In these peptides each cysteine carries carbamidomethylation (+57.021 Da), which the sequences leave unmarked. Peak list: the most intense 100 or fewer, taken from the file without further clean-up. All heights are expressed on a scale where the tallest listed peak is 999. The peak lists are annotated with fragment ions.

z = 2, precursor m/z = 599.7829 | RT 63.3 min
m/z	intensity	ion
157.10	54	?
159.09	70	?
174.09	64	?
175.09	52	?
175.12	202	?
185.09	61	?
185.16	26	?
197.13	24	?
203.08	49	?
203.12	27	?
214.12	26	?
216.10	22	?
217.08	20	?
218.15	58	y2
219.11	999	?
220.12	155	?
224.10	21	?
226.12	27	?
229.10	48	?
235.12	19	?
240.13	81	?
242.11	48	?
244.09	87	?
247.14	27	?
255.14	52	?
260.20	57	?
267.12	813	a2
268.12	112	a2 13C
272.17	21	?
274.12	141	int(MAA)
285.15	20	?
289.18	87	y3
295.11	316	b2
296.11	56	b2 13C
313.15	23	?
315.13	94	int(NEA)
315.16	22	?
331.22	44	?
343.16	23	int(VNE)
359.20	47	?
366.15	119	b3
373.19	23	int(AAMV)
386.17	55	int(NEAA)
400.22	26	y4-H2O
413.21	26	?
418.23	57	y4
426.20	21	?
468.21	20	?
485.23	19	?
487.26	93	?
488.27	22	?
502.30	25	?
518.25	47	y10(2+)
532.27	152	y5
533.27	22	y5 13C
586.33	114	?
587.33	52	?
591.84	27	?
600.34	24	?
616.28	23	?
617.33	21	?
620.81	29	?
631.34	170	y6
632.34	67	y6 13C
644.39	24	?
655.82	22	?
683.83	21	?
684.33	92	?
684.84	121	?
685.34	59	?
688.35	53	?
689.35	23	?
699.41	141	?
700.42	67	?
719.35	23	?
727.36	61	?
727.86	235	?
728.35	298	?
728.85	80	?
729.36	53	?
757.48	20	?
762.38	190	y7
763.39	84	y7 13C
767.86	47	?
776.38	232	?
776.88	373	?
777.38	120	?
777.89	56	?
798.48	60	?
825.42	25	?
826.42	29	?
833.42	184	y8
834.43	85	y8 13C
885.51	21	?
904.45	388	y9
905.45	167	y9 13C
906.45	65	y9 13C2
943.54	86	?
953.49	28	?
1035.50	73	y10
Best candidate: YMAAMVNEAAK, probability 0.99
Mods: none | Elemental formula: C51H83N13O16S2 | Calculated mass: 1197.5522 Da | Explained intensity: 40% | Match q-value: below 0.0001 | From protein: Enoyl-CoA hydratase/isomerase/3-hydroxyacyl-CoA dehydrogenase (SPO0772, Q5LVD0) | Species: Ruegeria pomeroyi | Residues the ladder does not order: A10-K11

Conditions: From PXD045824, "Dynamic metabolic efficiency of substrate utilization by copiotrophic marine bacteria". The study's record names Alteromonas macleodii and Ruegeria pomeroyi DSS-3. Sample conditions: strain: DSS-3; material: cells; medium: acetate. The digestion used trypsin. MS/MS acquired on Orbitrap Fusion.